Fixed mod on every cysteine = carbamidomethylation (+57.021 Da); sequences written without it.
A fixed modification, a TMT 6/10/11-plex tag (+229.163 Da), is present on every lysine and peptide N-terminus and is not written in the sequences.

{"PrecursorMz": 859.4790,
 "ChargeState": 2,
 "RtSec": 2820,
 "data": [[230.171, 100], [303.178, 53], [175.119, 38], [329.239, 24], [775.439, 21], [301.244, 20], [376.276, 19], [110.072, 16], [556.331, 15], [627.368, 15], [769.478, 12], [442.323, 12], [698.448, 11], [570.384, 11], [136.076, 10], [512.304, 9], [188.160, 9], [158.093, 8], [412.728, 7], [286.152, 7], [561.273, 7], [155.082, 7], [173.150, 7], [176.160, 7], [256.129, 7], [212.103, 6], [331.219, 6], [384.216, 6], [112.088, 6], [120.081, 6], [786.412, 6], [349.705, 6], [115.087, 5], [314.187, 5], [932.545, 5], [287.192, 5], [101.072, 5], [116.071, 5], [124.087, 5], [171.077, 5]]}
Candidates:
1. VLQQAYPGTIDQR: confident
Formula: C73[13C]4H125N20[15N]O23 | Calculated monoisotopic mass: 1716.9362 Da | Mass error: +4.2 ppm | Intensity explained: 64% | Bond coverage: 8 of 12 | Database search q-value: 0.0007 | From protein: Ankyrin repeat and SOCS box protein 2 (Asb2, Q8K0L0) | Position in protein: 156-168 | Taxon: Mus musculus | Measured neutral mass: 1716.943 Da | Stretches of unproven order: P7-D11
Marked peaks: {"imm(Q)": 101.072, "imm(R-NH3)": 112.088, "imm(Y)": 136.076, "int PG": 155.082, "y_1-NH3": 158.093, "y_1": 175.119, "tag ion": 230.171, "int PGT": 256.129, "y_2-NH3": 286.152, "a_1": 301.244, "y_2": 303.178, "b_1": 329.239, "b_2": 442.323, "b_3": 570.384, "b_4": 698.448, "b_5": 769.478, "y_7": 786.412, "b_6": 932.545}

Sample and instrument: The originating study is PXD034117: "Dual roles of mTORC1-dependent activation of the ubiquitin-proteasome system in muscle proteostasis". Organism: Mus musculus. The sample: material: skeletal muscle. Protease used: trypsin. Instrument | Q Exactive HF.